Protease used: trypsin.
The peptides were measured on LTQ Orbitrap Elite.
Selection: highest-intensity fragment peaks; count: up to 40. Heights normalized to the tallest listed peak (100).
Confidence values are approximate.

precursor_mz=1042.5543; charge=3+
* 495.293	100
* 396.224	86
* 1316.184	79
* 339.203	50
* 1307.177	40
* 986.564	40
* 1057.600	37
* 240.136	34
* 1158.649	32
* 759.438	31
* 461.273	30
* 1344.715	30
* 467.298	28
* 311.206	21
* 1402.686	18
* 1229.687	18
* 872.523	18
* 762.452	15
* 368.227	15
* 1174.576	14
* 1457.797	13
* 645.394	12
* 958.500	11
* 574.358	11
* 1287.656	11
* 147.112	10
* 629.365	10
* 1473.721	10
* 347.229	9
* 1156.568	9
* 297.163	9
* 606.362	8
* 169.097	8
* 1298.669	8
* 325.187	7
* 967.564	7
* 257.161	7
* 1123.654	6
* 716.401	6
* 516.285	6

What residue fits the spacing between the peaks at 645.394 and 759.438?
For a gap of 114.044, the match is asparagine (N), with residue mass 114.043.

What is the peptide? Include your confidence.
GVPAAVPGITFLSGGQSELDATANLNAINTVK
Estimated probability: 99%

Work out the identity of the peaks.
147.112 -> y1 | 169.097 -> internal PA | 240.136 -> internal PAA | 325.187 -> b4 | 339.203 -> internal VPAA | 347.229 -> y3 | 368.227 -> a5 | 396.224 -> b5 | 461.273 -> y4 | 467.298 -> a6 | 495.293 -> b6 | 516.285 -> internal PGITF | 574.358 -> y5 | 629.365 -> internal PGITFL | 645.394 -> y6 | 759.438 -> y7 | 762.452 -> b9 | 872.523 -> y8 | 958.500 -> y19++ | 986.564 -> y9 | 1057.600 -> y10 | 1123.654 -> b12 | 1158.649 -> y11 | 1229.687 -> y12 | 1307.177 -> y26-H2O++ | 1316.184 -> y26++ | 1344.715 -> y13 | 1457.797 -> y14

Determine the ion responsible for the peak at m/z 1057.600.
The ion observed at m/z 1057.600 is y10. It represents the last 10 residues (ANLNAINTVK), charge 1+.

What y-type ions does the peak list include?
y1, y3, y4, y5, y6, y7, y8, y9, y10, y11, y12, y13, y14, y19 and y26.

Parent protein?
Fructose-bisphosphate aldolase (HPBE_LOCUS19354, A0A3P8F538), residues 238 to 269.

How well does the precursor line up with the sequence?
Calculation gives m/z 1042.5541, hence an error of +0.2 ppm.